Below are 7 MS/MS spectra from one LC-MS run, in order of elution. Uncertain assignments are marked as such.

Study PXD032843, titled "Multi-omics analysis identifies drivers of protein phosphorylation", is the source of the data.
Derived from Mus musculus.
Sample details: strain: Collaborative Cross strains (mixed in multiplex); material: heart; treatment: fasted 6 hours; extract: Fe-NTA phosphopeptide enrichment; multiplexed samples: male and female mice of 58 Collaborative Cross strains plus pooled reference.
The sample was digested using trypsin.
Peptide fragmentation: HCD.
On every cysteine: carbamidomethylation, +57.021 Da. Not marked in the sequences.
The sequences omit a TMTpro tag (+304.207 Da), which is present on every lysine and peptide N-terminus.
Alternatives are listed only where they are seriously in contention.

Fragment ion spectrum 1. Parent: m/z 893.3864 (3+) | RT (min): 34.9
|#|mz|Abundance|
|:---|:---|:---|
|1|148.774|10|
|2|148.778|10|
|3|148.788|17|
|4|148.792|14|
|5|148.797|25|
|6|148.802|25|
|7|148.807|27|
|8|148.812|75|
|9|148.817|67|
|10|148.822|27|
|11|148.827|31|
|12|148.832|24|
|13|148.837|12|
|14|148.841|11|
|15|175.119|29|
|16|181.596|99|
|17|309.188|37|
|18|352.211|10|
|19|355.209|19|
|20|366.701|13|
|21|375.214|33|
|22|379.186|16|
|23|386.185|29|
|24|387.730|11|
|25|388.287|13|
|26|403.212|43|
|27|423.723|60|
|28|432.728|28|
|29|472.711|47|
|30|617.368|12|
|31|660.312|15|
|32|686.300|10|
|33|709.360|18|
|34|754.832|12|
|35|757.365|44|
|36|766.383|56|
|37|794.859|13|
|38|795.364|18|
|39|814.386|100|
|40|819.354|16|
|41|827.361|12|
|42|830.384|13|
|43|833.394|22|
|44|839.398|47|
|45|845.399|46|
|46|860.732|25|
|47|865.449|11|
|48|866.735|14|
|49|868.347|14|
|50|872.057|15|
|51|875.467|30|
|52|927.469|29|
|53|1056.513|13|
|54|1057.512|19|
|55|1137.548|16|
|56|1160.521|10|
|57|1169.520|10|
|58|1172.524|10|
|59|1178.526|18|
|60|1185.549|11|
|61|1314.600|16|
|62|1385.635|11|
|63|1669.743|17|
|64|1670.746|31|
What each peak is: y8 814.386 | b5-H3PO4++ 423.723 | b5++ 472.711 | y7 757.365 | y3 403.212 | b3-H3PO4++ 309.188 | y17-CH4SO isotope 1670.746 | y1 175.119 | y9 927.469 | y3-NH3 386.185 | y10 isotope 1057.512 | y17-CH4SO 1669.743 | y12 1314.600 | y7++ 379.186 | y6 660.312 | y10 1056.513 | b3-H3PO4 617.368 | y11 1185.549 | y13 1385.635
Best candidate: RS[Phospho]SNN[Deamidated]GGM[Oxidation]SAEEEIGPGAEPMR via the M+1 peak (confidence 55%) / RS[Phospho]SN[Deamidated]NGGM[Oxidation]SAEEEIGPGAEPMR via the M+1 peak (confidence 35%)

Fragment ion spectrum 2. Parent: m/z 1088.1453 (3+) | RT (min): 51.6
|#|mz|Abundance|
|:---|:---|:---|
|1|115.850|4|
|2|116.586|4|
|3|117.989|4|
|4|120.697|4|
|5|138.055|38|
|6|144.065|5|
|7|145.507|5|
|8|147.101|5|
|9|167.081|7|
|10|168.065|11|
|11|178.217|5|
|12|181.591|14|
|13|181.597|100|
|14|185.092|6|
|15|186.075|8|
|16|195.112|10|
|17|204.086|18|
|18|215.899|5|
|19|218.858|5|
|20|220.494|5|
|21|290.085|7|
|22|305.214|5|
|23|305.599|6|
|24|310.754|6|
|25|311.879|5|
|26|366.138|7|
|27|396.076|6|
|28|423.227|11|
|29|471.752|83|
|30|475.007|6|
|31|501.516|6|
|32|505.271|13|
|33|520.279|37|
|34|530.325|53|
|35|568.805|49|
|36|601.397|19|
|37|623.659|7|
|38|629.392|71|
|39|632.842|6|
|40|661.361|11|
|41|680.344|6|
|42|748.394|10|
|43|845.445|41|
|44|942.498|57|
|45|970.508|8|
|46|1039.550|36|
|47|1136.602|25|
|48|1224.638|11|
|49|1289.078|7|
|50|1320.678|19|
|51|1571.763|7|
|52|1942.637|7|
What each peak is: y10++ 471.752 | b3 629.392 | y10 942.498 | b2 530.325 | y12++ 568.805 | y9 845.445 | y11++ 520.279 | y11 1039.550 | y12 1136.602 | a3 601.397 | y14 1320.678 | y5 505.271 | y9++ 423.227 | y7 661.361 | y8 748.394 | int PP 195.112 | b6 970.508 | int PS-H2O 167.081 | int PS 185.092 | whole tag 305.214
Best candidate: PQVPEDDDDS[Phospho]DTDEPSPPPPSGVATSAR (confidence 60%) / PQVPEDDDDSDT[Phospho]DEPSPPPPSGVATSAR (confidence 20%) / PQVPEDDDDSDTDEPS[Phospho]PPPPSGVATSAR (confidence 5%)
The site of the modification is ambiguous.

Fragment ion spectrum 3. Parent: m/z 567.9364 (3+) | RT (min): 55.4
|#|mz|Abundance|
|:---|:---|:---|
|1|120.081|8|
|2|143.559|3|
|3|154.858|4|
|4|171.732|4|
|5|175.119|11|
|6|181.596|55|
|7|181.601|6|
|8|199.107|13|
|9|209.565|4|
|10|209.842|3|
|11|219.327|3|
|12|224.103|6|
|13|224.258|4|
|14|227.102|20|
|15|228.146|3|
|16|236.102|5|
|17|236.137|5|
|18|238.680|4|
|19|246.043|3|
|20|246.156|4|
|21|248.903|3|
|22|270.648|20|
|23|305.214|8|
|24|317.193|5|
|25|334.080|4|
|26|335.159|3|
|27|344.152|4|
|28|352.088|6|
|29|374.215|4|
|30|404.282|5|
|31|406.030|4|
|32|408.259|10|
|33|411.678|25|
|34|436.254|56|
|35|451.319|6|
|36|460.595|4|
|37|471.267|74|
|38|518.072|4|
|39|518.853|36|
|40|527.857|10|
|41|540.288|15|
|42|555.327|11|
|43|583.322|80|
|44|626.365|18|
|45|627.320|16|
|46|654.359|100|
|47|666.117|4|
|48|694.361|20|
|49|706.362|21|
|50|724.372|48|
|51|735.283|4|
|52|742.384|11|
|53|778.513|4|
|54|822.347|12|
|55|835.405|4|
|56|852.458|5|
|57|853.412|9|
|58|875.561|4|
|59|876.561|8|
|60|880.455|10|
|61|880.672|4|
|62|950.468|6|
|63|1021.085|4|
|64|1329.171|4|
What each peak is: b3 654.359 | b2 583.322 | y5 471.267 | b1 436.254 | y8-H3PO4 724.372 | y8++ 411.678 | int PE 227.102 | y6-H3PO4++ 270.648 | a3 626.365 | y7-H3PO4 627.320 | y6-H3PO4 540.288 | int PE-CO 199.107 | y8 822.347 | a2 555.327 | y1 175.119 | b5 880.455 | a1 408.259 | y9-H3PO4 853.412 | immonium F 120.081 | whole tag 305.214 | y10-H3PO4 950.468 | int PSS[Phospho] 352.088 | y3 317.193 | y5++ 236.137 | a5 852.458 | y4 374.215 | int PSS[Phospho]-H2O 334.080 | y2 246.156 | y2-H2O 228.146
Best candidate: MFAPEPSS[Phospho]PGAAR (confidence 99%)

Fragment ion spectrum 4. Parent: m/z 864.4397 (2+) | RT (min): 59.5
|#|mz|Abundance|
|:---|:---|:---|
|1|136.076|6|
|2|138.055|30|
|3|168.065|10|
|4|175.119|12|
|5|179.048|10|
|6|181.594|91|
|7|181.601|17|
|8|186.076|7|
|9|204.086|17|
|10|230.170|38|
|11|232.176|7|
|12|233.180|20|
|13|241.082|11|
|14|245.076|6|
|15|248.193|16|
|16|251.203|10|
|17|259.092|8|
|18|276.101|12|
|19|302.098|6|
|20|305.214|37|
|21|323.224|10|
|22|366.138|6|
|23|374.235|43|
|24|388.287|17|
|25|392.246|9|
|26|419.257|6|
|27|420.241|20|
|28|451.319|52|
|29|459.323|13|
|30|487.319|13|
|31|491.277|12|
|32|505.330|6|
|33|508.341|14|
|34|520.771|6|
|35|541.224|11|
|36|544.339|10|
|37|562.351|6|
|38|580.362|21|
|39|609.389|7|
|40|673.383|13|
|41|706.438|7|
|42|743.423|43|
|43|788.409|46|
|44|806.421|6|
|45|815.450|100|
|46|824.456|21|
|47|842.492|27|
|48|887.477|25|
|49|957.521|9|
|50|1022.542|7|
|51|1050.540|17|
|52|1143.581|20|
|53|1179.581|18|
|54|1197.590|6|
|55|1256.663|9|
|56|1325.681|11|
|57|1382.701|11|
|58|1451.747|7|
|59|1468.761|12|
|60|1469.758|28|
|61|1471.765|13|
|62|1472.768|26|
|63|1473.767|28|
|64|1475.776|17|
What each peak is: prec-H3PO4++ 815.450 | y1 451.319 | b5-H3PO4 788.409 | y3 743.423 | whole tag 305.214 | y4 842.492 | b6-H3PO4 887.477 | y2 580.362 | y7 1143.581 | b8-H3PO4 1179.581 | b7-H3PO4 1050.540 | b4-H3PO4 673.383 | b2-H3PO4 487.319 | b3-H3PO4 544.339 | y5 957.521 | y8 1256.663 | immonium Y 136.076 | y2-H2O 562.351 | int GED 302.098
Best candidate: S[Phospho]IGEDVYEK (confidence 99%)

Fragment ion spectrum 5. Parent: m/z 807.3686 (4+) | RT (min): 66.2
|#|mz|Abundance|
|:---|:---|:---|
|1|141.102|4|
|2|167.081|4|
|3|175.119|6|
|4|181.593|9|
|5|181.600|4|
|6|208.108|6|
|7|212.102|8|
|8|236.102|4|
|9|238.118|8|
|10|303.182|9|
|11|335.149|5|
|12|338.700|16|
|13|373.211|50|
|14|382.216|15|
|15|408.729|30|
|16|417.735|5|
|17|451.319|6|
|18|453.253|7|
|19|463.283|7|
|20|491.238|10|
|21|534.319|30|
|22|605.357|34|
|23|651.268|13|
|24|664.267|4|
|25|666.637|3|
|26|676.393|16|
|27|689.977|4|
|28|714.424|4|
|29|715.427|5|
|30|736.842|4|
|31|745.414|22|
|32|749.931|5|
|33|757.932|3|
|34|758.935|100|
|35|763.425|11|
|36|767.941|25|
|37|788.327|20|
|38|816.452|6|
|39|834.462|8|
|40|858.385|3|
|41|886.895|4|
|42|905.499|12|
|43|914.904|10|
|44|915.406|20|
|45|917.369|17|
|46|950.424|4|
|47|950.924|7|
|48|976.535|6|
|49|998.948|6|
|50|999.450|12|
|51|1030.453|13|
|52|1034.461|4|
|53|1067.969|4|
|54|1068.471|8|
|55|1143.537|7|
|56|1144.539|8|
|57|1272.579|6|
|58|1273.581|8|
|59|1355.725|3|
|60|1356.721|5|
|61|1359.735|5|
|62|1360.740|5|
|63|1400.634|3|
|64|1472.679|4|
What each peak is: b4 605.357 | b3 534.319 | b6-H2O 745.414 | y6 788.327 | y17++ isotope 915.406 | y7 917.369 | b5 676.393 | y8 1030.453 | y5 651.268 | b8 905.499 | y19++ isotope 999.450 | b6 763.425 | y17++ 914.904 | y4 491.238 | b7 834.462 | y9 isotope 1144.539 | y10 isotope 1273.581 | y9 1143.537 | y18++ isotope 950.924 | b2 463.283 | y10 1272.579 | y1 175.119 | b9 976.535 | b7-H2O 816.452 | y19++ 998.948 | y2 335.149 | y18++ 950.424 | y11 1400.634
Best candidate: SAAAASAAASS[Phospho]PAGGGGEAQELLEHCGVCR (confidence 85%) / SAAAASAAAS[Phospho]SPAGGGGEAQELLEHCGVCR (confidence 15%)
The site of the modification is ambiguous.

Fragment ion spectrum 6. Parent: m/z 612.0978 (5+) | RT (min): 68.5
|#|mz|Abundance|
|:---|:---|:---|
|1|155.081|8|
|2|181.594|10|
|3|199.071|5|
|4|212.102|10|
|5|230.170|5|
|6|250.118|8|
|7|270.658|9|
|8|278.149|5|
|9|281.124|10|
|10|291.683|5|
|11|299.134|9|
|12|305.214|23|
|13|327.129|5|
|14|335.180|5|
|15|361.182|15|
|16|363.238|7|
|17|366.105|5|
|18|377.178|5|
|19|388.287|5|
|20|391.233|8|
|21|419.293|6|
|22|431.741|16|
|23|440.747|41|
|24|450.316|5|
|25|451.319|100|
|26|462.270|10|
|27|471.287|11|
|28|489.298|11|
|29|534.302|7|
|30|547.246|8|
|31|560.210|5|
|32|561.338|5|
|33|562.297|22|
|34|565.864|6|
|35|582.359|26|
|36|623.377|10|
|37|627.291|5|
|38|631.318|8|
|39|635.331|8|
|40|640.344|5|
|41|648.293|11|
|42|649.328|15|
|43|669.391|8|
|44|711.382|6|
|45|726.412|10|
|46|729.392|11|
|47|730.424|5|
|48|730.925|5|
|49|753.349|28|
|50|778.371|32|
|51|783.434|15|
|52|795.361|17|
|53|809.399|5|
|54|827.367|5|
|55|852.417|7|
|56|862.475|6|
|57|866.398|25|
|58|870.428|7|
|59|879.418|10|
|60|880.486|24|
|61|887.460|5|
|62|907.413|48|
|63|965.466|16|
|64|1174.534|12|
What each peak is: y1 451.319 | b5 907.413 | y6++ 440.747 | b4 778.371 | y2 582.359 | y6 880.486 | whole tag 305.214 | b2 562.297 | y6-H2O++ 431.741 | y5 783.434 | b3 649.328 | b8-H3PO4 1174.534 | int PGG 212.102 | y4 726.412 | int PPPVA 462.270 | a5 879.418 | int PGGS 299.134 | int PPPV 391.233 | int PG 155.081 | b3-H2O 631.318 | y3 669.391 | a2 534.302 | y6-H2O 862.475 | y2++ 291.683 | int PST[Phospho]PP 560.210 | int PST[Phospho] 366.105 | int PPPVAV 561.338
Best candidate: PCSEEPST[Phospho]PPPVAVGTGEPGGSMK (confidence 60%) / PCSEEPS[Phospho]TPPPVAVGTGEPGGSMK (confidence 25%) / PCSEEPSTPPPVAVGT[Phospho]GEPGGSMK (confidence 5%)
The site of the modification is ambiguous.

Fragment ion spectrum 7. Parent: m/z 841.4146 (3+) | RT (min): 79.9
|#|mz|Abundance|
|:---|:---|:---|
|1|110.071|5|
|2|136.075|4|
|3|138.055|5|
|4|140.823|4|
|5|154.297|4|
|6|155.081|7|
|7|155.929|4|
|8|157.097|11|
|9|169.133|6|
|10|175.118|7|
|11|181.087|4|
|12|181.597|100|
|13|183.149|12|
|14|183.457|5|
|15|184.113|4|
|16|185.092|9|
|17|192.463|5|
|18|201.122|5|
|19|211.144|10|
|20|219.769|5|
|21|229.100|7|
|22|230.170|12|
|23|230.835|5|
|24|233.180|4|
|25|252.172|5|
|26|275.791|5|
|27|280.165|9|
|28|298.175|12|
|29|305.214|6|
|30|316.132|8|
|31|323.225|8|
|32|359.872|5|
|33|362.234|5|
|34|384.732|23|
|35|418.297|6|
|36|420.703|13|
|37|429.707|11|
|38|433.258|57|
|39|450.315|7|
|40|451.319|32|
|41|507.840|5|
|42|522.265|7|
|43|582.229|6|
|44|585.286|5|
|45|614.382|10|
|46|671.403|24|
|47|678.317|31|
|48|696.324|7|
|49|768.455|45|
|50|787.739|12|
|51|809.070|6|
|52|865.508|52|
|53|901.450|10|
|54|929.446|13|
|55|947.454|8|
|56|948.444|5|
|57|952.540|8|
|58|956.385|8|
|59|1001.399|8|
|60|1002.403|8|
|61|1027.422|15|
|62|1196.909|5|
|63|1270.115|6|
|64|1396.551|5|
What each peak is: y5++ 433.258 | y5 865.508 | y4 768.455 | y1 451.319 | b4-H3PO4 678.317 | y3 671.403 | y4++ 384.732 | b7-H2O 1027.422 | int PLS 298.175 | int PL-CO 183.149 | int SP-CO 157.097 | int PL 211.144 | y2 614.382 | int PLS-H2O 280.165 | int SP 185.092 | b6-H2O 956.385 | b7-H3PO4 947.454 | y6 952.540 | int SPM 316.132 | int PG 155.081 | int PM 229.100 | b2 522.265 | whole tag 305.214 | int LS 201.122 | b1 362.234 | immonium Y 136.075
Best candidate: GCSS[Phospho]PTAPLSPMSPPGYK (confidence 75%) / GCS[Phospho]SPTAPLSPMSPPGYK (confidence 15%)
The site of the modification is ambiguous.